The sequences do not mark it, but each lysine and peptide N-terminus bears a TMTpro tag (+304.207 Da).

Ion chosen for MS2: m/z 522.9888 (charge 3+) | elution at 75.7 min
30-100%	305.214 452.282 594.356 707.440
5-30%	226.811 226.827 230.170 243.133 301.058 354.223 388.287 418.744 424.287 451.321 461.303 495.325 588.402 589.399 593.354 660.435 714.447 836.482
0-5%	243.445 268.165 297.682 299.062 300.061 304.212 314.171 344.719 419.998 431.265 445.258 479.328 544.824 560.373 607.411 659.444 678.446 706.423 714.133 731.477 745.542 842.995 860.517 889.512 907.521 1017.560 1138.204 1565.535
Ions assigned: no assignments
Likeliest peptide: no peptide assigned

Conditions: Proteins were proteolysed with trypsin. The instrument in this experiment was Orbitrap Fusion Lumos.